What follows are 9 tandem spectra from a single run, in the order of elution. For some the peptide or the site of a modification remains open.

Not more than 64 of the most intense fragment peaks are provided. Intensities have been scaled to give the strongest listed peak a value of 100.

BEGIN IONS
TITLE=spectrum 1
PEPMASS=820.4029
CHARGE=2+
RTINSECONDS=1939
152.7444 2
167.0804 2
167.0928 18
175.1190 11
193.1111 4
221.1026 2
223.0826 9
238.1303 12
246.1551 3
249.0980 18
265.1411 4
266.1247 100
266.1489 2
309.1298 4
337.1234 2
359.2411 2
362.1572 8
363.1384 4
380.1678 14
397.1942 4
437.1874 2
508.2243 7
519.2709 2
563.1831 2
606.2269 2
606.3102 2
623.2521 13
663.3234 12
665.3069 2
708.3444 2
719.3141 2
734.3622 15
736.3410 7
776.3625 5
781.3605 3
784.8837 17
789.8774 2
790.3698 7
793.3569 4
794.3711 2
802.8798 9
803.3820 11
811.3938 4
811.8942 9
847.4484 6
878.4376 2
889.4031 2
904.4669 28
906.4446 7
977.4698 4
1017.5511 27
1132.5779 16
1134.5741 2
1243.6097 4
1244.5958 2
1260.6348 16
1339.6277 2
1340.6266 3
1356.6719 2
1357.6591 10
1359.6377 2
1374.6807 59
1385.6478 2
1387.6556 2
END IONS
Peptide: AH[+57.0215]NQDLGLAGSC[+57.0215]LAR - moderate, 70%; or something unlisted - very weak, 30%
Marked peaks: y1 175.1190 | a2 238.1303 | y2 246.1551 | b2 266.1247 | internal-H[+57.0215]N 309.1298 | y3 359.2411 | b3-H2O 362.1572 | b3-NH3 363.1384 | b3 380.1678 | internal-H[+57.0215]NQ 437.1874 | b4 508.2243 | y4 519.2709 | b5-NH3 606.2269 | b5 623.2521 | y6 663.3234 | a6 708.3444 | b6-NH3 719.3141 | y7 734.3622 | b6 736.3410 | y14-NH3^2 776.3625 | y14^2 784.8837 | b7 793.3569 | precursor-H2O^2 811.3938 | precursor-NH3^2 811.8942 | y8 847.4484 | y9 904.4669 | b8 906.4446 | y10 1017.5511 | y11 1132.5779 | y12-NH3 1243.6097 | y12 1260.6348 | y13-H2O 1356.6719 | y13-NH3 1357.6591 | y13 1374.6807

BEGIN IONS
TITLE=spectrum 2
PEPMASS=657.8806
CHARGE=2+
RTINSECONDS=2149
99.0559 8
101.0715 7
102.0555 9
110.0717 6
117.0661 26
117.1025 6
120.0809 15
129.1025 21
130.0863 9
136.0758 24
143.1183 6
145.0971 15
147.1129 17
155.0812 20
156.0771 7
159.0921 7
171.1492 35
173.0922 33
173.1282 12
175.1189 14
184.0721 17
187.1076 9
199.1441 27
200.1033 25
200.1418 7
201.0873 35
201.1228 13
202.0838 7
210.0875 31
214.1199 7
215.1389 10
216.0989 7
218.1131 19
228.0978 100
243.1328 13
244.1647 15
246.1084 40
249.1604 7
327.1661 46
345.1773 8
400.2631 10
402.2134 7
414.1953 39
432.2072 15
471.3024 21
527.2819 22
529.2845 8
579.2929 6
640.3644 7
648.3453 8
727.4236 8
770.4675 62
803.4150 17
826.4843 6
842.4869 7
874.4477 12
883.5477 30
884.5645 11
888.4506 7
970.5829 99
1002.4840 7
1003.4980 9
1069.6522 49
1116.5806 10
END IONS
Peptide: [+57.0215]-STVSLIWARPK - moderate, 70%; or something unlisted - very weak, 30%
Marked peaks: a1 117.0661 | y1-H2O 129.1025 | y1-NH3 130.0863 | y1 147.1129 | W immonium 159.0921 | internal-TV-CO 173.1282 | internal-VS 187.1076 | internal-TV 201.1228 | a2 218.1131 | b2-H2O 228.0978 | y2 244.1647 | b2 246.1084 | b3-H2O 327.1661 | b3 345.1773 | y3 400.2631 | b4-H2O 414.1953 | b4 432.2072 | y4 471.3024 | b5-H2O 527.2819 | b6-H2O 640.3644 | y6 770.4675 | y7 883.5477 | y8 970.5829 | y9 1069.6522

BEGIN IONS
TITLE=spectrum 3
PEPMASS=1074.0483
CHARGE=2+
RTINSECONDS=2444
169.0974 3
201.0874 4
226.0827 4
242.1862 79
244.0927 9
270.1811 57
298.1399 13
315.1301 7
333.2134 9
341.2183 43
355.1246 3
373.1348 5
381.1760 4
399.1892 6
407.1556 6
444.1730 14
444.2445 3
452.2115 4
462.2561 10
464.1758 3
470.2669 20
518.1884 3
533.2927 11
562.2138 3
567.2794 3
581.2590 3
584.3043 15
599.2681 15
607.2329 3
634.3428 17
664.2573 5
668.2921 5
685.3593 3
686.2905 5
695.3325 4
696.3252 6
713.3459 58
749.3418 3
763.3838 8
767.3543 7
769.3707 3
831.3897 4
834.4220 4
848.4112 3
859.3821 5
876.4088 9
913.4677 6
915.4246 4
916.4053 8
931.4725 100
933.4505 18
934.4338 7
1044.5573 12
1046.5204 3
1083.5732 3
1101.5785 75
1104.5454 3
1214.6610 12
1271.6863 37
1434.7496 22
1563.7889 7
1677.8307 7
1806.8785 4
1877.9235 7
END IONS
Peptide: [+57.0215]-VLAENEYGIGLPAETAESVK - weak, 55%; or something unlisted - weak, 45%
Marked peaks: internal-PA 169.0974 | internal-AE 201.0874 | internal-EN-H2O 226.0827 | a2 242.1862 | internal-EN 244.0927 | b2 270.1811 | internal-PAE 298.1399 | internal-AEN 315.1301 | y3 333.2134 | b3 341.2183 | internal-ENE-H2O 355.1246 | internal-ENE 373.1348 | internal-PAET 399.1892 | internal-NEY 407.1556 | internal-AENE 444.1730 | y4-H2O 444.2445 | y4 462.2561 | internal-NEYG 464.1758 | y5 533.2927 | b5-NH3 567.2794 | b5 584.3043 | internal-PAETAE 599.2681 | y6 634.3428 | b6-H2O 695.3325 | b6-NH3 696.3252 | b6 713.3459 | y7 763.3838 | y8 834.4220 | a7 848.4112 | b7-NH3 859.3821 | b7 876.4088 | y9-H2O 913.4677 | b8-H2O 915.4246 | b8-NH3 916.4053 | y9 931.4725 | y10 1044.5573 | b9 1046.5204 | y11-H2O 1083.5732 | y11 1101.5785 | y12 1214.6610 | y13 1271.6863 | y14 1434.7496 | y15 1563.7889 | y16 1677.8307 | y17 1806.8785 | y18 1877.9235

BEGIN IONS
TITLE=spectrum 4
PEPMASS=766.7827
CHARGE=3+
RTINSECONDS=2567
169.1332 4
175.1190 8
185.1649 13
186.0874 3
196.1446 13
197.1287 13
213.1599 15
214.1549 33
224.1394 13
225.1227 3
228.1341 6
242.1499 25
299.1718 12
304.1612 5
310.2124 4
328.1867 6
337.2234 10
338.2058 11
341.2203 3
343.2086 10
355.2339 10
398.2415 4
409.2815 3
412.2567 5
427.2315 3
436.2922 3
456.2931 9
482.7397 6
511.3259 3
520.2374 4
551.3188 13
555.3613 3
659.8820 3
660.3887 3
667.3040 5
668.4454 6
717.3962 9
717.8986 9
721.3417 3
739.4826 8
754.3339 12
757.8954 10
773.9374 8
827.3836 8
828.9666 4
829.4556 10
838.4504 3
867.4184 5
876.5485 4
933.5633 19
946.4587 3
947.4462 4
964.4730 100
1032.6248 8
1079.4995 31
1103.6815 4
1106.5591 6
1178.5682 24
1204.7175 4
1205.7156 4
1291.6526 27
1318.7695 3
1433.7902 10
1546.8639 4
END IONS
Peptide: VLINALQIN[+0.9840]NTAVGHALVLPAR - strong, 95%
Modifications: deamidation on N9
Formula: C103H176N30O29
Calculated mass: 2297.3220 Da
Explained intensity: 35%
Backbone bonds with an ion: 15 of 21
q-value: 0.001
Marked peaks: y1 175.1190 | a2 185.1649 | b2 213.1599 | internal-AVG 228.1341 | internal-INA 299.1718 | internal-VLP 310.2124 | internal-LIN 341.2203 | y3 343.2086 | internal-LQI 355.2339 | internal-LINA 412.2567 | internal-NALQ 427.2315 | y4 456.2931 | b5 511.3259 | y5 555.3613 | y13^2 659.8820 | y13^2 iso1 660.3887 | y6 668.4454 | y14^2 717.3962 | y14^2 iso1 717.8986 | y7 739.4826 | y15^2 773.9374 | y16-H2O^2 828.9666 | y16-NH3^2 829.4556 | y8 876.5485 | y9 933.5633 | y10 1032.6248 | y12 1204.7175 | y12 iso1 1205.7156 | y13 1318.7695 | y14 1433.7902 | y15 1546.8639

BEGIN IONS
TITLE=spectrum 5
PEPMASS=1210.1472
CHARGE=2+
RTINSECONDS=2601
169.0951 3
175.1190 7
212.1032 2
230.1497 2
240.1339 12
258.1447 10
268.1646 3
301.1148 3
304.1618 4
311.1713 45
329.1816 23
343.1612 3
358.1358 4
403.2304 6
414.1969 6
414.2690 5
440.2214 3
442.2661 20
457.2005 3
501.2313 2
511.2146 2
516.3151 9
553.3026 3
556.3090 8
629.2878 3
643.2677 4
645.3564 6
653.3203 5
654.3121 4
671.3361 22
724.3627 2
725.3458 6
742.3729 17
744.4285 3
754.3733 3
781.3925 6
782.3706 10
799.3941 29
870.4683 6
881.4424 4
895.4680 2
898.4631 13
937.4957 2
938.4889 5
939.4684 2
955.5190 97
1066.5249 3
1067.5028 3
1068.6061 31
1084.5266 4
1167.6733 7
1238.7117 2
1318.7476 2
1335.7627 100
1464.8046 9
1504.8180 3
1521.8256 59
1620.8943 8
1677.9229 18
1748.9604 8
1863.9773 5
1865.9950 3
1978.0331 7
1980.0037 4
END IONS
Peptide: [+57.0215]-ISAINDAGVGEPAVIPNVEIVER - very weak, 30%; or something unlisted - moderate, 70%
Marked peaks: y1 175.1190 | internal-PN 212.1032 | a2 230.1497 | b2-H2O 240.1339 | b2 258.1447 | internal-PAV 268.1646 | internal-NDA 301.1148 | y2 304.1618 | b3-H2O 311.1713 | b3 329.1816 | internal-IND 343.1612 | internal-NDAG 358.1358 | y3 403.2304 | internal-AIND 414.1969 | a4 414.2690 | b4 442.2661 | y4 516.3151 | b5 556.3090 | y5 645.3564 | b6-H2O 653.3203 | b6-NH3 654.3121 | b6 671.3361 | b7-H2O 724.3627 | b7-NH3 725.3458 | b7 742.3729 | y6 744.4285 | b8-NH3 782.3706 | b8 799.3941 | a9 870.4683 | b9-NH3 881.4424 | b9 898.4631 | y8-NH3 938.4889 | y8 955.5190 | b11-H2O 1066.5249 | b11-NH3 1067.5028 | y9 1068.6061 | b11 1084.5266 | y10 1167.6733 | y11 1238.7117 | y12-NH3 1318.7476 | y12 1335.7627 | y13 1464.8046 | y14 1521.8256 | y15 1620.8943 | y16 1677.9229 | y17 1748.9604 | y18 1863.9773 | y19 1978.0331

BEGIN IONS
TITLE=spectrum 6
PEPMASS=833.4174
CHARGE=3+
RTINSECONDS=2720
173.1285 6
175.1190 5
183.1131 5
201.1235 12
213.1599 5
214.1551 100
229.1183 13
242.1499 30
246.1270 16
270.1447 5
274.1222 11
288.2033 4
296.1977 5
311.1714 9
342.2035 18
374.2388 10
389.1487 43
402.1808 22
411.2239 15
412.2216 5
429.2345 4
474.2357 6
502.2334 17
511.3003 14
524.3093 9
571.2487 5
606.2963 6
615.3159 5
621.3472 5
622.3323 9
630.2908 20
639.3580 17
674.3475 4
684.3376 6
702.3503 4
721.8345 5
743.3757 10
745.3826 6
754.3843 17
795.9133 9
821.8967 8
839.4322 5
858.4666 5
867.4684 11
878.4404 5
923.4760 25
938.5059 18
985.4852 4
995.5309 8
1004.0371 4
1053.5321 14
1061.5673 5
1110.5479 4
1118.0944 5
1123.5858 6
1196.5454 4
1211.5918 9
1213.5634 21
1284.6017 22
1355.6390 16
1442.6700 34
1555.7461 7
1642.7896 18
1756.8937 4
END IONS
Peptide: [+57.0215]-ALC[+57.0215]LDLLSLSAAC[+57.0215]DALDQHNLK - moderate, 70%; or something unlisted - very weak, 30%
Marked peaks: internal-LS-CO 173.1285 | internal-LS-H2O 183.1131 | internal-LS 201.1235 | a2 214.1551 | internal-LD 229.1183 | b2 242.1499 | internal-LC[+57.0215]-CO 246.1270 | internal-LC[+57.0215] 274.1222 | internal-LDL 342.2035 | y3 374.2388 | internal-C[+57.0215]LD 389.1487 | b3 402.1808 | internal-DLLS 429.2345 | internal-LC[+57.0215]LD 502.2334 | y4 511.3003 | y5-NH3 622.3323 | b5 630.2908 | y5 639.3580 | y13^2 721.8345 | b6 743.3757 | y6 754.3843 | y15^2 821.8967 | y7 867.4684 | y16^2 878.4404 | y8 938.5059 | y9 1053.5321 | y10-NH3 1196.5454 | y10 1213.5634 | y11 1284.6017 | y12 1355.6390 | y13 1442.6700 | y14 1555.7461 | y15 1642.7896

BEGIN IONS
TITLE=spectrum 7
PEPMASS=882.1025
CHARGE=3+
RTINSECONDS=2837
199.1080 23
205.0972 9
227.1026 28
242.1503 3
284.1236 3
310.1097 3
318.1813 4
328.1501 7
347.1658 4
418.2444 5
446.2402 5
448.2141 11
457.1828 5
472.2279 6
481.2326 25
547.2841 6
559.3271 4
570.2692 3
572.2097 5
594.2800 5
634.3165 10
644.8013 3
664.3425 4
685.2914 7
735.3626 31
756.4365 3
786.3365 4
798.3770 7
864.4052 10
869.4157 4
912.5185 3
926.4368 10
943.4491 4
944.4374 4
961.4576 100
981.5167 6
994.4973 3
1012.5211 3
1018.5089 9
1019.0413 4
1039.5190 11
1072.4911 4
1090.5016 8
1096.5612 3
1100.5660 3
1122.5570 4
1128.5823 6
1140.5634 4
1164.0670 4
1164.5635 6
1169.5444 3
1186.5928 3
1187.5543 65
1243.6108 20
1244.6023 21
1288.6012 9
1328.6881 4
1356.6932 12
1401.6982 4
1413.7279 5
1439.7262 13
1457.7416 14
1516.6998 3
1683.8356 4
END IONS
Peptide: GFLGALLDH[+57.0215]FDITPEPETSVTGDR - moderate, 70%; or something unlisted - very weak, 30%
Marked peaks: internal-TP 199.1080 | b2 205.0972 | internal-PE 227.1026 | internal-LGA 242.1503 | b3 318.1813 | internal-TPE 328.1501 | y3 347.1658 | a5 418.2444 | b5 446.2402 | y4 448.2141 | internal-DH[+57.0215]F 457.1828 | y9-H2O^2 472.2279 | y9^2 481.2326 | y5 547.2841 | b6 559.3271 | internal-LDH[+57.0215]F 570.2692 | internal-DH[+57.0215]FD 572.2097 | y11^2 594.2800 | y6 634.3165 | y12^2 644.8013 | y7 735.3626 | y8 864.4052 | y9-H2O 943.4491 | y9-NH3 944.4374 | y9 961.4576 | b9 981.5167 | y10-H2O 1072.4911 | y10 1090.5016 | b10 1128.5823 | b21-H2O^2 1140.5634 | y21^2 1164.0670 | y21^2 iso1 1164.5635 | y11-H2O 1169.5444 | y11 1187.5543 | b11 1243.6108 | y12 1288.6012 | b12 1356.6932 | b13-H2O 1439.7262 | b13 1457.7416 | y14 1516.6998 | b15 1683.8356

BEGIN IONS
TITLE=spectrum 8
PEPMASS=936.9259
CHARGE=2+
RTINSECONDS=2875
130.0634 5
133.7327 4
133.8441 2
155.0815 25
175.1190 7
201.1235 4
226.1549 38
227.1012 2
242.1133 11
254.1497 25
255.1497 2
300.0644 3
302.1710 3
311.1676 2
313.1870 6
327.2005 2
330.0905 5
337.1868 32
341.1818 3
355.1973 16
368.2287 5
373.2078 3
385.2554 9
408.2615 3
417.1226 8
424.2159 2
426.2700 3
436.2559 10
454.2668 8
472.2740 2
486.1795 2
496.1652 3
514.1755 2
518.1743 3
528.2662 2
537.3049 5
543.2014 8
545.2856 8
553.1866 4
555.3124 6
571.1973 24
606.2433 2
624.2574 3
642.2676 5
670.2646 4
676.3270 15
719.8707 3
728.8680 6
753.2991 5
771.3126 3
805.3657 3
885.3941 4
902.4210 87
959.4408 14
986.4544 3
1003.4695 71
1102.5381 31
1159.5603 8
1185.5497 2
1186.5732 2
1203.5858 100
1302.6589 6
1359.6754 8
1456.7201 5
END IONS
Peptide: C[+39.9949]WSPGVTVTPEMC[+57.0215]PIR - moderate, 75%; or something unlisted - very weak, 25%
Marked peaks: internal-PG 155.0815 | y1 175.1190 | internal-VT 201.1235 | internal-PE 227.1012 | internal-SPG 242.1133 | internal-PGV 254.1497 | internal-TVT 302.1710 | b2 330.0905 | internal-SPGV 341.1818 | internal-PGVT 355.1973 | y3-NH3 368.2287 | y3 385.2554 | b3 417.1226 | internal-PGVTV 454.2668 | a4 486.1795 | b4-H2O 496.1652 | b4 514.1755 | internal-PEMC[+57.0215] 518.1743 | a5 543.2014 | y4 545.2856 | b5-H2O 553.1866 | internal-PGVTVT 555.3124 | b5 571.1973 | a6 642.2676 | b6 670.2646 | y5 676.3270 | y13^2 728.8680 | b7-H2O 753.2991 | b7 771.3126 | y6 805.3657 | y7-NH3 885.3941 | y7 902.4210 | y8 1003.4695 | y9 1102.5381 | y10 1203.5858 | y11 1302.6589 | y12 1359.6754 | y13 1456.7201

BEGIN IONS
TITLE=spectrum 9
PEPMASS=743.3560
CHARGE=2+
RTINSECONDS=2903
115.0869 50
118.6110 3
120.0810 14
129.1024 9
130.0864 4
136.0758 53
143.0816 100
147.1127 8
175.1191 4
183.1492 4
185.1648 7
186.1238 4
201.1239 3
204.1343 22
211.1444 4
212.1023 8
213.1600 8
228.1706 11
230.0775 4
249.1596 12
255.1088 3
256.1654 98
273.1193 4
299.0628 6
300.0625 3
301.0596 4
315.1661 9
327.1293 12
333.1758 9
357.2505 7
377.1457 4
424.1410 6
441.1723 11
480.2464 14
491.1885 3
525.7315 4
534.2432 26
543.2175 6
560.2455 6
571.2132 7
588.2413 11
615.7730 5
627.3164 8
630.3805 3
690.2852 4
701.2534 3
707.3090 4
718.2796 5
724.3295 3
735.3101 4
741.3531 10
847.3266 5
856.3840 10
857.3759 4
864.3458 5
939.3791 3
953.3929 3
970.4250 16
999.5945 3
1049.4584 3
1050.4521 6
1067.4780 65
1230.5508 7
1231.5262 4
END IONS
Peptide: [+43.0058]-VLYPNDNFFEGK - strong, 85%; or something unlisted - very weak, 15%
Modifications: carbamylation on the N-terminus
Formula: C69H96N16O21
Calculated mass: 1484.6936 Da
Explained intensity: 82%
Backbone bonds with an ion: 11 of 11
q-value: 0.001
Marked peaks: a1 115.0869 | F immonium 120.0810 | y1-H2O 129.1024 | y1-NH3 130.0864 | Y immonium 136.0758 | b1 143.0816 | y1 147.1127 | y2-H2O 186.1238 | y2 204.1343 | internal-PN 212.1023 | a2 228.1706 | internal-ND 230.0775 | b2 256.1654 | y3-H2O 315.1661 | internal-PND 327.1293 | y3 333.1758 | internal-DNF 377.1457 | internal-PNDN 441.1723 | y4 480.2464 | internal-NDNF 491.1885 | y9-NH3^2 525.7315 | y9^2 534.2432 | internal-PNDNF 588.2413 | y10^2 615.7730 | y5 627.3164 | y6-NH3 724.3295 | internal-PNDNFF 735.3101 | y6 741.3531 | y7 856.3840 | y8-NH3 953.3929 | y8 970.4250 | y9-NH3 1050.4521 | y9 1067.4780 | y10 1230.5508

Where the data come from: In terms of species, the sample is from Sus scrofa domesticus. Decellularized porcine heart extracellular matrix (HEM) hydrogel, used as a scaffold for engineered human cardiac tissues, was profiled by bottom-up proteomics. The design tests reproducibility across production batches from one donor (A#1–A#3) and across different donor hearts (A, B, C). Sample details: material: decellularized heart extracellular matrix hydrogel. Digested with trypsin. MS instrument: Q Exactive HF | fragmentation: HCD.